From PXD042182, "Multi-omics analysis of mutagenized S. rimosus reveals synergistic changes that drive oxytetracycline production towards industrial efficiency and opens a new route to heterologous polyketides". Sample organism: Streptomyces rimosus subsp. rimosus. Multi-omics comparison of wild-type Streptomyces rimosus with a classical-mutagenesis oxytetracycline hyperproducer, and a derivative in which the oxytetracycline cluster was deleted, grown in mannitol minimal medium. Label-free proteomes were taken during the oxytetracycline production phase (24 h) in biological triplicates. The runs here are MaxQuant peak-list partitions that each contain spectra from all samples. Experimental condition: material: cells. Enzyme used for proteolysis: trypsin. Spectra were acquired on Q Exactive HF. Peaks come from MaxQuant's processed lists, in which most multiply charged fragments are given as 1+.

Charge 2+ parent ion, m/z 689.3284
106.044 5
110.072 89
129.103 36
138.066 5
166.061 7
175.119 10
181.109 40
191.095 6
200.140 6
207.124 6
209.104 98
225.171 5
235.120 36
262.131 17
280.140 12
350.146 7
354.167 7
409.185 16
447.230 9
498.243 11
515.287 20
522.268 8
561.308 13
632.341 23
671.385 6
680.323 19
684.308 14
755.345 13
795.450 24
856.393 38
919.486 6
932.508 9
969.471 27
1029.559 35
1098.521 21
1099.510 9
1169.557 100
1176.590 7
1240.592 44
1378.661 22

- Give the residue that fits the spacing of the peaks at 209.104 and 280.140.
  The gap equals 71.036 and corresponds to alanine (A), which has a residue mass of 71.037.

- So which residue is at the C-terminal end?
  R = arginine.

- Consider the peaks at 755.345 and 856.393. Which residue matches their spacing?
  The separation is 101.048, consistent with threonine (T) at residue mass 101.048.

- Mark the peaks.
  110.072: immonium H, 175.119: y1, 181.109: a2, 191.095: b2-H2O, 209.104: b2, 262.131: b3-H2O, 280.140: b3, 409.185: b4, 498.243: y4, 522.268: b5, 680.323: precursor-H2O^2, 684.308: y6, 755.345: y7, 856.393: y8, 969.471: y9, 1098.521: y10, 1169.557: y11, 1240.592: y12

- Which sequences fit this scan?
  HAAELTAGEGHER
How sure: 99%

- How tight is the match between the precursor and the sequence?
  The computed m/z is 689.3289; the error is therefore -0.8 ppm.

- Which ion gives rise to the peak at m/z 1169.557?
  m/z 1169.557 is due to y11, that is, the last 11 residues (AELTAGEGHER), charge 1+.

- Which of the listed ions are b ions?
  b2, b3, b4 and b5.